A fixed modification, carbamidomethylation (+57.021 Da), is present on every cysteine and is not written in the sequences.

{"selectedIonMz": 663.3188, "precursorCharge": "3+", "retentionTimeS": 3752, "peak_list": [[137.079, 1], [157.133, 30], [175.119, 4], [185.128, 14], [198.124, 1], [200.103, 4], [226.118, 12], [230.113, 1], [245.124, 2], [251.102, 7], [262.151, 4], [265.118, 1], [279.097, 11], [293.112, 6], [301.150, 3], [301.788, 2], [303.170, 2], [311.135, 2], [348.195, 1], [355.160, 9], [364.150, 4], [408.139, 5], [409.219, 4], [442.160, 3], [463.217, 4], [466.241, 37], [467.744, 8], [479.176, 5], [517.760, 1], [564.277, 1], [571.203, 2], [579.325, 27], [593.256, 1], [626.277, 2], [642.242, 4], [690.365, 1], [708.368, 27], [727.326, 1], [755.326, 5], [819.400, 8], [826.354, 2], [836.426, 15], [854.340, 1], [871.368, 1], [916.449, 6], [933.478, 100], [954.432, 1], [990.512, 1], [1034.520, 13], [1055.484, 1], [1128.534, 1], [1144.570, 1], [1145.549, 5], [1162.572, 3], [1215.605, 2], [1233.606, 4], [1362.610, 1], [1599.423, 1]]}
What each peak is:
| m/z | ion |
|---|---|
| 157.133 | a2 |
| 175.119 | y1 |
| 185.128 | b2 |
| 198.124 | internal PQ-CO |
| 200.103 | internal AQ |
| 226.118 | internal PQ |
| 230.113 | internal QT |
| 245.124 | y2-NH3 |
| 251.102 | internal YD-CO |
| 262.151 | y2 |
| 265.118 | internal YE-CO |
| 279.097 | internal YD |
| 293.112 | internal YE |
| 301.150 | internal AQT |
| 348.195 | b3 |
| 355.160 | internal PQE |
| 364.150 | internal YEA |
| 408.139 | internal DYE |
| 409.219 | y3 |
| 442.160 | internal YDY |
| 463.217 | b4 |
| 466.241 | y4 |
| 479.176 | internal DYEA |
| 517.760 | y9++ |
| 571.203 | internal YDYE |
| 579.325 | y5 |
| 626.277 | b5 |
| 690.365 | y6-H2O |
| 708.368 | y6 |
| 727.326 | a6 |
| 755.326 | b6 |
| 819.400 | y7-NH3 |
| 826.354 | b7 |
| 836.426 | y7 |
| 916.449 | y8-NH3 |
| 933.478 | y8 |
| 954.432 | b8 |
| 1034.520 | y9 |
| 1055.484 | b9 |
| 1144.570 | y10-H2O |
| 1145.549 | y10-NH3 |
| 1162.572 | y10 |
| 1215.605 | y11-H2O |
| 1233.606 | y11 |
Assignment: ALYDYEAQTPQELGFSR (very high)
Modifications: none
Molecular formula: C89H130N22O30
Calculated mass: 1986.9323 Da
Intensity explained: 93%
Bonds covered: 15 of 16
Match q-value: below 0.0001
Source protein: Uncharacterized protein (SMACR_04720, A0A8S8ZJJ2)
Species: Sordaria macrospora
Residues whose order the peaks leave open: A1-L2

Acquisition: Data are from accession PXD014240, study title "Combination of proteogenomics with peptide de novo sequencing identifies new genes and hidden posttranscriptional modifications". Sample organism: Sordaria macrospora. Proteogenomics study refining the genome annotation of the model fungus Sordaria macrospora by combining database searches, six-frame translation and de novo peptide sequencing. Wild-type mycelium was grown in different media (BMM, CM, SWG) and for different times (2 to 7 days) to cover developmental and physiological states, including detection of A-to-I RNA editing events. Sample details: strain: R19027 (wild type); genotype: wild type; genome: PRJNA391581; material: mycelium; time: 7 days; medium: BMM liquid medium; method: trypsin digestion, pH 8. Enzyme used for proteolysis: trypsin.